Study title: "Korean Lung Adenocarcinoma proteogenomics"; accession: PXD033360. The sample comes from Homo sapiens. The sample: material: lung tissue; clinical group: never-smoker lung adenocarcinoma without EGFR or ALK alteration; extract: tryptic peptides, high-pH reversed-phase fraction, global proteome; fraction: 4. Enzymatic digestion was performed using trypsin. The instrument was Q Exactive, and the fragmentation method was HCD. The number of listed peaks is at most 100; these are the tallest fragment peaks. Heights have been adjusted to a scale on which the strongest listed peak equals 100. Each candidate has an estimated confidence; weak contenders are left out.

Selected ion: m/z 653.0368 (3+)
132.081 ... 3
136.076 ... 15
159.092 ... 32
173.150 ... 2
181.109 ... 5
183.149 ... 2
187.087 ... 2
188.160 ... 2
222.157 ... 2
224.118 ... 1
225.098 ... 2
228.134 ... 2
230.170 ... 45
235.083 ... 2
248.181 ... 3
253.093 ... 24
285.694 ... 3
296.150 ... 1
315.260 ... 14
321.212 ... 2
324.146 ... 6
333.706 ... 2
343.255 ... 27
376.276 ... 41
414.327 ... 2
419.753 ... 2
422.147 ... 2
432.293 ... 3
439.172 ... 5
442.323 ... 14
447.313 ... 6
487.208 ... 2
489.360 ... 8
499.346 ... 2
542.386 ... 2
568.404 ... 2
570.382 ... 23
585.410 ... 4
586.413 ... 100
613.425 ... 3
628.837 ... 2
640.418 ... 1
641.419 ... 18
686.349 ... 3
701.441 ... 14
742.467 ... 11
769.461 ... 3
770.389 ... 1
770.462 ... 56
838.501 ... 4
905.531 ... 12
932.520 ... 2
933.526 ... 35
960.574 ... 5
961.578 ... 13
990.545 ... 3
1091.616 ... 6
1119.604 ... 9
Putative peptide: [+229.1629]-LVQAEYWHDPIK[+229.1629]
Est. probability: 99%
Modified residues: a TMT 6/10/11-plex tag on the N-terminus and a TMT 6/10/11-plex tag on K12 | Calculated monoisotopic mass: 1956.0875 Da | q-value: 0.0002 | Protein match: Palmitoyl-protein thioesterase 1 (PPT1, P50897) | Position in protein: 180-191 | Species: Homo sapiens | Order not fixed by the main ion series: none
Explained peaks: {"y3": 586.413, "b5": 770.462, "cleaved tag": 230.170, "y1": 376.276, "b6": 933.526, "imm. W": 159.092, "b1": 343.255, "int. HD": 253.093, "b3": 570.382, "b4": 641.419, "imm. Y": 136.076, "a1": 315.260, "y4": 701.441, "b2": 442.323, "a6": 905.531, "a5": 742.467, "b7": 1119.604, "y2": 489.360, "a7": 1091.616, "int. WH": 324.146, "int. WHD": 439.172, "y5": 838.501, "a4": 613.425, "b9(2+)": 686.349, "y5(2+)": 419.753, "a2": 414.327, "a3": 542.386, "b8(2+)": 628.837, "int. VQ": 228.134, "int. HD-CO": 225.098, "int. YWH": 487.208, "y3-H2O": 568.404, "int. WH-CO": 296.150}